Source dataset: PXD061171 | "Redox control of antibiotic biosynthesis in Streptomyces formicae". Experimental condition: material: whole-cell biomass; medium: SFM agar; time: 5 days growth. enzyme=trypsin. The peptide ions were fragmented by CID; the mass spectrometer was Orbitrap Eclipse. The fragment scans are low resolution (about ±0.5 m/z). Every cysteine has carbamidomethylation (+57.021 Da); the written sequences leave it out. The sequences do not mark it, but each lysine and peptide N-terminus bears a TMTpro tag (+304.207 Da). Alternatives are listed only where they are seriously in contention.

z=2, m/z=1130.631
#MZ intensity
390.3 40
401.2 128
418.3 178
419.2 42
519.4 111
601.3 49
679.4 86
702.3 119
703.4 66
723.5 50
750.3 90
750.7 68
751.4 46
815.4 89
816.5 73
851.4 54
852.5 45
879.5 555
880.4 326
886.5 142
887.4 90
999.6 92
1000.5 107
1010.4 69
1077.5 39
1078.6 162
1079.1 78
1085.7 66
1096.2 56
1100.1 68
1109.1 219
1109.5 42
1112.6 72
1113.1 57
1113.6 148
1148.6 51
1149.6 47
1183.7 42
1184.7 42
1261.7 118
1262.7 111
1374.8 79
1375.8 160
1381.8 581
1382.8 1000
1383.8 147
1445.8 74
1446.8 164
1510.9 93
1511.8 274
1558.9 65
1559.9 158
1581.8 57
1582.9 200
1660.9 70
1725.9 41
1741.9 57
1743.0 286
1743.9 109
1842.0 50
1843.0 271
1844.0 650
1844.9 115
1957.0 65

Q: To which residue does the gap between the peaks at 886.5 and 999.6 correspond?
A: The residue matching the gap of 113.1 is leucine or isoleucine (L/I), residue mass 113.1.

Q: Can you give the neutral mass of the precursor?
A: The expression (m/z − 1.00728) × 2 evaluates to 2259.247 Da.

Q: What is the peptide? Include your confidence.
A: LTCAEPTALLALTTVPER
Reliability: 99%

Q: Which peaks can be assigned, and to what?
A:
1381.8,y13+
879.5,b5+
880.4,b5+ iso1
1743.0,b14-H2O+
1843.0,y17+
418.3,b1+
886.5,y8+
401.2,y3+
702.3,y6+
1261.7,b9+
519.4,b2+
1262.7,b9+ iso1
1743.9,b14-H2O+ iso1
1510.9,y14+
999.6,y9+
887.4,y8+ iso1
750.3,b4+
815.4,y7+
679.4,b3+
1374.8,b10+
1445.8,b11+
1112.6,y10+
703.4,y6+ iso1
1957.0,b16+
1558.9,b12+
1581.8,y15+
1741.9,y16+
851.4,a5+
1148.6,b8+
1842.0,b15-H2O+
601.3,y5+
1149.6,b8+ iso1
1183.7,y11+
419.2,b1+ iso1
390.3,a1+
1077.5,b7+

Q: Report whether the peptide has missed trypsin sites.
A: None.